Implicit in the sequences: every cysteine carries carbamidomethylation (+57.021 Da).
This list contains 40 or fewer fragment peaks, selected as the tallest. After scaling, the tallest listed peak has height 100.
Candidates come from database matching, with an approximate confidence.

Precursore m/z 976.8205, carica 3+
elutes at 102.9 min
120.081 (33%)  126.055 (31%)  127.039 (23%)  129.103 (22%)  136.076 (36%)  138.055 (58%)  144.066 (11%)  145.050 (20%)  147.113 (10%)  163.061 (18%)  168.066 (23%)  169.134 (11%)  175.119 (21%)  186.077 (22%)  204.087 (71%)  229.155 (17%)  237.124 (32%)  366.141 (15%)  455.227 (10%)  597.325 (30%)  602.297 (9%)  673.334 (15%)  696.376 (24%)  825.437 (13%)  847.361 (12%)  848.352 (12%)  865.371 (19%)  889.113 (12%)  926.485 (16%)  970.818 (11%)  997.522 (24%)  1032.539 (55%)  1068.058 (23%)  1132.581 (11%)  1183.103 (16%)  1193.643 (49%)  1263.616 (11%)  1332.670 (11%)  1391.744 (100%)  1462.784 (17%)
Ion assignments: 175.119 is y1 +R, 825.437 is y7, 926.485 is y8 +T, 997.522 is y9 +A, 1193.643 is y11 +PV, 597.325 is y11^2, 1391.744 is y13 +PT, 696.376 is y13^2, 1462.784 is y14 +A, 1032.539 is y20^2, 1068.058 is y21^2 +A, 1132.581 is y22^2 +E, 1183.103 is y23^2 +T, 1332.670 is y27^2, 865.371 is b9, 847.361 is b9-H2O, 848.352 is b9-NH3, 237.124 is a2, 970.818 is precursor-H2O^3, 455.227 is int. PSGVN, 602.297 is int. PSGVNF, 120.081 is immonium F, 136.076 is immonium Y
Assignment: TYGGNATEAPSGVNFAPTPVATGQSLHQR
Match probability: 0.90
Mods: none
Molecular formula: C126H194N38O43
Calculated monoisotopic mass: 2927.4162 Da
Precursor error: +8.0 ppm
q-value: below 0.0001
Organism: Bombyx mori
Neutral mass: 2927.440 Da
Residues the ladder does not order: T1-Y2, G3-A6, P10-F15, P17-T18, P19-V20, G23-Q28

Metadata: Species of origin: Bombyx mori. Conditions of this sample: extract: HILIC glycopeptide enrichment, trypsin in-solution digest. Enzyme: trypsin. Spectra from Q Exactive HF, fragmentation method HCD.